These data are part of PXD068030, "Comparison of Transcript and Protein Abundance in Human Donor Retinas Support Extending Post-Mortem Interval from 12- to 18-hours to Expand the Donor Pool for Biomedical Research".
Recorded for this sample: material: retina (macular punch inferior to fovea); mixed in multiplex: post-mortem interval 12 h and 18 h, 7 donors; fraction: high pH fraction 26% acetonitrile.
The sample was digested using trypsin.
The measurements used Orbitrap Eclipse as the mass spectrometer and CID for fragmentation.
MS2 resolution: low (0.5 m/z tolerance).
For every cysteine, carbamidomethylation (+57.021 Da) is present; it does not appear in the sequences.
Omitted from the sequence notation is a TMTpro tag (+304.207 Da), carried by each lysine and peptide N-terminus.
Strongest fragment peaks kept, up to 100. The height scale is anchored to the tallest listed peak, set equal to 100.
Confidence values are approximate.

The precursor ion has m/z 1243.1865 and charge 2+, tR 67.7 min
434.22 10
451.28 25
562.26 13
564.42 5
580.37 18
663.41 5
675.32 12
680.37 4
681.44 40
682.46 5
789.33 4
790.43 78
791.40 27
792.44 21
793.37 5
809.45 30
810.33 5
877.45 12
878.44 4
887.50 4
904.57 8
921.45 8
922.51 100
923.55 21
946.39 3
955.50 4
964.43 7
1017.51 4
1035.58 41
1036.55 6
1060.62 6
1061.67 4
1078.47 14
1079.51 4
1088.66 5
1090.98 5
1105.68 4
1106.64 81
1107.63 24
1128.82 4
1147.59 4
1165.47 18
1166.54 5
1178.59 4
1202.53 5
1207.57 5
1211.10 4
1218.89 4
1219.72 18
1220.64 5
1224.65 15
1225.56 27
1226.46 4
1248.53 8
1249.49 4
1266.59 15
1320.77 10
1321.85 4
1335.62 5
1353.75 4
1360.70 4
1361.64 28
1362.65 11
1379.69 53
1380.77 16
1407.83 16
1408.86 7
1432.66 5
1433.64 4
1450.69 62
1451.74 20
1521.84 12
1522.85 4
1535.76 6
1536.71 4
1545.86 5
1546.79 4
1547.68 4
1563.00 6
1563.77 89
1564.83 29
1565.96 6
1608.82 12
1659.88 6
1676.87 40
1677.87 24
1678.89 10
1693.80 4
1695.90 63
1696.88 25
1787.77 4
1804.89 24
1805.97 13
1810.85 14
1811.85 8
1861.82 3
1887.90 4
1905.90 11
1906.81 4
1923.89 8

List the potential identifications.
EQLDSSNSTIAILQTEK
Reliability: 0.99

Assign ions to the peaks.
434.22: b(1)
451.28: y(1)
562.26: b(2)
580.37: y(2)
663.41: y(3)-H2O
675.32: b(3)
681.44: y(3)
682.46: y(3) M+1
790.43: b(4)
809.45: y(4)
810.33: y(4) M+1
877.45: b(5)
878.44: b(5) M+1
904.57: y(5)-H2O
922.51: y(5)
923.55: y(5) M+1
946.39: b(6)-H2O
964.43: b(6)
1035.58: y(6)
1036.55: y(6) M+1
1060.62: b(7)-H2O
1061.67: b(7)-H2O M+1
1078.47: b(7)
1079.51: b(7) M+1
1088.66: y(7)-H2O
1106.64: y(7)
1107.63: y(7) M+1
1147.59: b(8)-H2O
1165.47: b(8)
1166.54: b(8) M+1
1219.72: y(8)
1220.64: y(8) M+1
1248.53: b(9)-H2O
1266.59: b(9)
1320.77: y(9)
1321.85: y(9) M+1
1361.64: b(10)-H2O
1379.69: b(10)
1380.77: b(10) M+1
1407.83: y(10)
1408.86: y(10) M+1
1432.66: b(11)-H2O
1450.69: b(11)
1451.74: b(11) M+1
1521.84: y(11)
1522.85: y(11) M+1
1535.76: a(12)
1545.86: b(12)-H2O
1563.77: b(12)
1564.83: b(12) M+1
1608.82: y(12)
1659.88: b(13)-NH3
1676.87: b(13)
1695.90: y(13)
1696.88: y(13) M+1
1804.89: b(14)
1805.97: b(14) M+1
1810.85: y(14)
1811.85: y(14) M+1
1887.90: b(15)-H2O
1905.90: b(15)
1906.81: b(15) M+1
1923.89: y(15)

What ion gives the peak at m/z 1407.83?
The ion y(10) gives the peak at m/z 1407.83; it corresponds to the last 10 residues (STIAILQTEK), charge 1+.